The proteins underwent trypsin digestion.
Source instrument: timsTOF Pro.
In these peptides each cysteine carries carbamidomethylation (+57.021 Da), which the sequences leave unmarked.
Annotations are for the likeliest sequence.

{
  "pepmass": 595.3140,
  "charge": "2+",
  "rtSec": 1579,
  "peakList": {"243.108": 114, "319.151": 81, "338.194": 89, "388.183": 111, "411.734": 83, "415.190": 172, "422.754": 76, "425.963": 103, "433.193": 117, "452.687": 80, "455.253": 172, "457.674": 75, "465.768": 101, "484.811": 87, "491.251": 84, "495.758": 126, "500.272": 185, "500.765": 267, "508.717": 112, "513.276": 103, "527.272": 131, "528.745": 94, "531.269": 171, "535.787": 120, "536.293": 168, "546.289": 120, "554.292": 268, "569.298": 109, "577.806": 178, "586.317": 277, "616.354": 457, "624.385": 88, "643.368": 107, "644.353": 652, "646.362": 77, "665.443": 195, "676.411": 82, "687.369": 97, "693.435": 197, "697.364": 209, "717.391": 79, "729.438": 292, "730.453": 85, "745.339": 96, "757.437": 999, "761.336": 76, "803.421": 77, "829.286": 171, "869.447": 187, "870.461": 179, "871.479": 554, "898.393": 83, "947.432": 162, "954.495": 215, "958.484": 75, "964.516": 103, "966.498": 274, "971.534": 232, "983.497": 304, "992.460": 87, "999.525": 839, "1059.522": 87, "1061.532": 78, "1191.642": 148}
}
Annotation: 546.29 = y5 | 531.27 = b4 | 644.35 = b5 +L | 757.44 = b6 +I | 871.48 = b7 +N | 500.27 = b8^2 +Q | 535.79 = b9^2 +A | 415.19 = y4-H2O | 1059.52 = y9-NH3 | 693.44 = b6-CH4SO | 527.27 = b9-NH3^2 | 616.35 = a5 | 729.44 = a6 | 586.32 = precursor-H2O^2
Likeliest peptide: IRNM[Oxidation]LINQAT, probability 0.99
PTMs: oxidation on M4
Formula: C49H88N16O16S
Calculated mass: 1188.6285 Da
Precursor mass error: -12.6 ppm
Explained intensity: 38%
Order not fixed by the main ion series: I1-M4